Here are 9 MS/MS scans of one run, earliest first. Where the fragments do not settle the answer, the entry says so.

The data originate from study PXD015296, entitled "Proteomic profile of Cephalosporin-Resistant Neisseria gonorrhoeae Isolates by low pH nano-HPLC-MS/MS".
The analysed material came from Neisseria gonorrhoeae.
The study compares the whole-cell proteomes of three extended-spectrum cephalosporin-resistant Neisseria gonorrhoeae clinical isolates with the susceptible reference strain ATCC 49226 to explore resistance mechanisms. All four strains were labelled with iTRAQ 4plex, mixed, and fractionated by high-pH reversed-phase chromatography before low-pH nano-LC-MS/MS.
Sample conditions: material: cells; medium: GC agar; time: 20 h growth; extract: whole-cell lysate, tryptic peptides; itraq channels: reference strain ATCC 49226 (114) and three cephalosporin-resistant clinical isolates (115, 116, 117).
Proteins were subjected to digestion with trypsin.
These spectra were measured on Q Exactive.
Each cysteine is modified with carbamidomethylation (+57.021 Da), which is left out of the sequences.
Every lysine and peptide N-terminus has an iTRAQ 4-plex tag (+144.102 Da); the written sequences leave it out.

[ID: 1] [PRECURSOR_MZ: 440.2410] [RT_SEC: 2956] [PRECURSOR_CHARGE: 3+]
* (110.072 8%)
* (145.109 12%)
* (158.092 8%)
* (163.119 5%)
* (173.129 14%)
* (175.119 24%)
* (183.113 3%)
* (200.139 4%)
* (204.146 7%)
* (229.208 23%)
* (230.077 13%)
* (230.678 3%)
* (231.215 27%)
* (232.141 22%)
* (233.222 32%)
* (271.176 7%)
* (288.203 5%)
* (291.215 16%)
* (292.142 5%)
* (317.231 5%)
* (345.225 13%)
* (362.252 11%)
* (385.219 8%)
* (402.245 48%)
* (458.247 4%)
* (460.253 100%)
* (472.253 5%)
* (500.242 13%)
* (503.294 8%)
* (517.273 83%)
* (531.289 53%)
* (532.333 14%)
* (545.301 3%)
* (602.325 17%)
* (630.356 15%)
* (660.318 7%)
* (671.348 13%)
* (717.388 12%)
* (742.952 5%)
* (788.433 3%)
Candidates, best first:
#1 SIDAASLN(deam)NLR: secure
Order not shown by the fragments: none
Marked peaks: 145.11 intact tag; 158.09 y1-NH3; 175.12 y1; 204.15 a1; 230.08 internal N(deam)N; 232.14 b1; 271.18 y2-NH3; 288.20 y2; 317.23 a2; 345.23 b2; 385.22 y3-NH3; 402.25 y3; 460.25 b3; 500.24 y4-NH3; 503.29 a4; 517.27 y4; 531.29 b4; 602.33 b5; 630.36 y5; 671.35 b6-H2O; 717.39 y6; 788.43 y7

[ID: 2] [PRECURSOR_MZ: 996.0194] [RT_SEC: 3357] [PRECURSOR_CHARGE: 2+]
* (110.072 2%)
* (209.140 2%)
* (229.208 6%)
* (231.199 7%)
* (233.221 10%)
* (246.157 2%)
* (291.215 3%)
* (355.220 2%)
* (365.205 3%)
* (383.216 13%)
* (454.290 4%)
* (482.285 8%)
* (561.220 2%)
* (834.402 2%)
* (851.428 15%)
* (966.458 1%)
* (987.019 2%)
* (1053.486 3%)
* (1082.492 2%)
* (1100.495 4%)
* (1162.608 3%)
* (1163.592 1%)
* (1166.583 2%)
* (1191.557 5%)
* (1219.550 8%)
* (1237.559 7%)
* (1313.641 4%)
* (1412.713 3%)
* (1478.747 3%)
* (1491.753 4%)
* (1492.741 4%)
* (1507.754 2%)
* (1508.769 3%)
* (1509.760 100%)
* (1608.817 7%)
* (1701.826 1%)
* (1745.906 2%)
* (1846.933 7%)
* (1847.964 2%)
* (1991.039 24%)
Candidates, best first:
#1 THVPVFISDNMVGHK plus a sodium ion in place of a proton (+21.982 Da), site not determined: probable
Organism: Neisseria gonorrhoeae
Marked peaks: 110.07 immonium H; 246.16 b1; 291.22 y1; 355.22 a2; 365.21 b2-H2O; 383.22 b2; 454.29 a3; 482.29 b3; 966.46 y7; 987.02 p-H2O(2+); 1053.49 y8; 1162.61 b9; 1166.58 y9; 1313.64 y10; 1412.71 y11; 1491.75 y12-H2O; 1492.74 y12-NH3; 1509.76 y12; 1608.82 y13; 1745.91 y14; 1991.04 p

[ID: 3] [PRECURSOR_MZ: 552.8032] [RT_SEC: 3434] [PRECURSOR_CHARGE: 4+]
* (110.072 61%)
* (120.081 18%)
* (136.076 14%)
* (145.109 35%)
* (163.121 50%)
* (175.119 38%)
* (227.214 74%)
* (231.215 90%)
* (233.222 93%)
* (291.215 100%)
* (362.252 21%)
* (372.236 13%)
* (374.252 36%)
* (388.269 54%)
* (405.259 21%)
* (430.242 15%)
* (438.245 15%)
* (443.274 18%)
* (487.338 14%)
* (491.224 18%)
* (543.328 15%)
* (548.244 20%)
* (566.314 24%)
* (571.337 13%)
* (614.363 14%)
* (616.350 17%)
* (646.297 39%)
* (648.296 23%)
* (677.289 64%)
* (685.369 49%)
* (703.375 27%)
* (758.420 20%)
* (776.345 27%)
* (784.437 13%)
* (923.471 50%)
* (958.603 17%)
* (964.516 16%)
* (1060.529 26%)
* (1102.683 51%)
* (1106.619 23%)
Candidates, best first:
#1 QAVQNTVSSM(ox)VVSGLSAPK picked at isotope +1: favoured
Marked peaks: 145.11 intact tag; 291.22 y1; 388.27 y2; 443.27 b3; 566.31 y10-NH3(2+); 571.34 b4; 685.37 b5

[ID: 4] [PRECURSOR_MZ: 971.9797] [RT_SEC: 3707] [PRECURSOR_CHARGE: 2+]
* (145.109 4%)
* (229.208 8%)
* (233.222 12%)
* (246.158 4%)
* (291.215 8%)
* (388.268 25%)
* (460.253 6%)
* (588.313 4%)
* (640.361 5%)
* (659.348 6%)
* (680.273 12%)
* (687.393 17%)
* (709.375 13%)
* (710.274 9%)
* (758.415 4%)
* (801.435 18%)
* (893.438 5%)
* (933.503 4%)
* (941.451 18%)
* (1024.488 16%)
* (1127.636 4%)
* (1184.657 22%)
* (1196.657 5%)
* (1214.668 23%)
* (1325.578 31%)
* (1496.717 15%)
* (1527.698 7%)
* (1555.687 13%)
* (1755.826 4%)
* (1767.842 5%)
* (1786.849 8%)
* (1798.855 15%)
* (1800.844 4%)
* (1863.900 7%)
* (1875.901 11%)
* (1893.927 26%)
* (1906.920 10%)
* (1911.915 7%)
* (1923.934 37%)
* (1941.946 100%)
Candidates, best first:
#1 TNSPIMVDGEDVMPK + a sodium ion in place of a proton (+21.982 Da) (site open): uncertain
Marked peaks: 145.11 intact tag; 246.16 b1; 291.22 y1; 388.27 y2; 941.45 y7; 1325.58 b11; 1496.72 y12; 1527.70 a13; 1555.69 b13

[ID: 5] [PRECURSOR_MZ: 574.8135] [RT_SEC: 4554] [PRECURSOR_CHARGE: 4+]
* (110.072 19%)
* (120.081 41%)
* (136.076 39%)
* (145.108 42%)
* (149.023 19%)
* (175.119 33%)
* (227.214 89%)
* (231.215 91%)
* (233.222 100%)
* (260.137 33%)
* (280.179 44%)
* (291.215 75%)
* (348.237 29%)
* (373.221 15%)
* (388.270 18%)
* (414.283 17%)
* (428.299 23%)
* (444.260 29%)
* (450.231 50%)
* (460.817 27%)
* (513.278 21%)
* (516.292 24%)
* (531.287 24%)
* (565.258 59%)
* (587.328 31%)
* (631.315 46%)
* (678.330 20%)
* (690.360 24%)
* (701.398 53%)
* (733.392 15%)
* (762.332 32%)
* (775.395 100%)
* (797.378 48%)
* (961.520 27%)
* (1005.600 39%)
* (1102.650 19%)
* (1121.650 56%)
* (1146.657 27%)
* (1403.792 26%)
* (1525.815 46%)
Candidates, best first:
#1 IGVFGDKPPFGYVDAN(-nh3)GK: favoured
Marked peaks: 120.08 immonium F; 136.08 immonium Y; 145.11 intact tag; 291.22 y1; 348.24 y2; 414.28 b3; 516.29 y4; 631.32 y5; 733.39 b6; 1005.60 b7; 1102.65 b8; 1403.79 b11

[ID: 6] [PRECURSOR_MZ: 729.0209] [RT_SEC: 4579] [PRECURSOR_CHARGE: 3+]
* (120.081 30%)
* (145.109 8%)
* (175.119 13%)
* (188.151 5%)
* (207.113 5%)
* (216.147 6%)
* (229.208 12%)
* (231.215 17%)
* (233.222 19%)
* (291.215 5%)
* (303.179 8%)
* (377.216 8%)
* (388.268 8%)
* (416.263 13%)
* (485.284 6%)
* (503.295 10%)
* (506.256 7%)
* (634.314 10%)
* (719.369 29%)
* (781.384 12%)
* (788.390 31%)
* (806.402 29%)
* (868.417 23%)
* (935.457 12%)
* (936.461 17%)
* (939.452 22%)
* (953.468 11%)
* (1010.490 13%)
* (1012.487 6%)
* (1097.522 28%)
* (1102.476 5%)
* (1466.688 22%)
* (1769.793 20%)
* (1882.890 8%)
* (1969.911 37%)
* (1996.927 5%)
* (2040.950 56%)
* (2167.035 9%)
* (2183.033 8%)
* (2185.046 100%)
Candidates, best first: unknown

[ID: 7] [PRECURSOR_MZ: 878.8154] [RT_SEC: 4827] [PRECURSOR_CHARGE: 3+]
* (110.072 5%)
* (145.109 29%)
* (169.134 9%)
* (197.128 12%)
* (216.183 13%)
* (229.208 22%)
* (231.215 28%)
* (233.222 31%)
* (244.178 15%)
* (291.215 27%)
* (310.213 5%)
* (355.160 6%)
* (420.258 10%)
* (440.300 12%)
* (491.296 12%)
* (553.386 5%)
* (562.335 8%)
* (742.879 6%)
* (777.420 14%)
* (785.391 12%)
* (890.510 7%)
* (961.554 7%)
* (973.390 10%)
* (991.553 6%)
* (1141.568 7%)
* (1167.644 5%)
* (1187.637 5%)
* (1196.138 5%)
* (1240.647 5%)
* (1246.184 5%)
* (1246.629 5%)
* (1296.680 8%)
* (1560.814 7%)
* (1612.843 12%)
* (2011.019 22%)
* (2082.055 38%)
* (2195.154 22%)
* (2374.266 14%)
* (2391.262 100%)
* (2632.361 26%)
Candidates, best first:
#1 VPVIAGTGANNTVEAIALSQAAEK, carrying a sodium ion in place of a proton (+21.982 Da) at an undetermined site: probable
Organism: Neisseria gonorrhoeae
Marked peaks: 145.11 intact tag; 169.13 internal PV-CO; 197.13 internal PV; 216.18 a1; 244.18 b1; 291.22 y1; 310.21 internal PVI; 420.26 y2; 440.30 b3; 491.30 y3; 553.39 b4; 562.34 y4; 777.42 y6; 890.51 y7; 961.55 y8; 1187.64 y23-NH3(2+); 1196.14 y23(2+); 1296.68 y11; 1560.81 b15; 2011.02 y19; 2082.06 y20; 2195.15 y21; 2374.27 y23-NH3; 2391.26 y23

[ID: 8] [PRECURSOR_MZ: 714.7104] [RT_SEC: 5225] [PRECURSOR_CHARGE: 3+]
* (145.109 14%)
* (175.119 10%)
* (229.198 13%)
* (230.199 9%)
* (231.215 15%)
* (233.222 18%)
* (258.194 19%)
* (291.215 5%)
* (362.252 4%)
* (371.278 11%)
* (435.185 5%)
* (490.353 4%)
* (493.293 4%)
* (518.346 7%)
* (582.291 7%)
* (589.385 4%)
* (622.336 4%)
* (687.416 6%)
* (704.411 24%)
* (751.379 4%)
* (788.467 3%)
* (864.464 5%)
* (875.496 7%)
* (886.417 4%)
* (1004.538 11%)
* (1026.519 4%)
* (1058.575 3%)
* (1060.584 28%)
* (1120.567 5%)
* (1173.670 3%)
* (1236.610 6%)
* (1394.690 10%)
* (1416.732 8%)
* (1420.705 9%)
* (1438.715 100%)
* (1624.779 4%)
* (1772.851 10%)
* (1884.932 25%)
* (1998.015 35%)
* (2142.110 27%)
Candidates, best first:
#1 LLFADPTVDESTGQITLR with a sodium ion in place of a proton (+21.982 Da); the site is not settled: probable
Marked peaks: 145.11 intact tag; 175.12 y1; 230.20 a1; 258.19 b1; 371.28 b2; 435.19 internal PTVD(na); 490.35 a3; 518.35 b3; 589.39 b4; 687.42 y6; 704.41 b5; 788.47 y7; 875.50 y8; 1004.54 y9; 1420.71 y13-H2O; 1438.72 y13; 1624.78 y15; 1884.93 y17; 2142.11 p

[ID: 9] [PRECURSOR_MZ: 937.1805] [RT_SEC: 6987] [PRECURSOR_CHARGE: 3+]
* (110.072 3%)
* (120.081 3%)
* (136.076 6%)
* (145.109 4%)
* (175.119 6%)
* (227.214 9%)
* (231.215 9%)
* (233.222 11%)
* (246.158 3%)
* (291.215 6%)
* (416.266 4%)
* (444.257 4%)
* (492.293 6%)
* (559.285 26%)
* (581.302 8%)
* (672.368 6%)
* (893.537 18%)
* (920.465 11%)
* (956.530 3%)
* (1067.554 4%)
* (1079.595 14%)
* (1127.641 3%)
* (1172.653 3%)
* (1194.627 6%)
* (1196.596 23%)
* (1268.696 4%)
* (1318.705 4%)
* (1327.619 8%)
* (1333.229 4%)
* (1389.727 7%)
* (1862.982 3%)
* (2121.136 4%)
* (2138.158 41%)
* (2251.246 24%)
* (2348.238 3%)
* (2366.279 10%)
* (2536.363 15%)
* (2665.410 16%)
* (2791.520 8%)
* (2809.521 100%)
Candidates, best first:
#1 EGLDIPEVSLVAILDADKEGFLR and a sodium ion in place of a proton (+21.982 Da), position not fixed by the fragments: probable
Marked peaks: 120.08 immonium F; 145.11 intact tag; 175.12 y1; 246.16 a1; 416.27 a3; 444.26 b3; 492.29 y4; 559.29 b4; 672.37 b5; 893.54 y6; 1079.60 y8; 1194.63 y9; 1268.70 y22(2+); 1318.71 b11; 1389.73 b12; 2121.14 y18-NH3; 2138.16 y18; 2251.25 y19; 2348.24 y20-H2O; 2366.28 y20; 2536.36 y22; 2809.52 p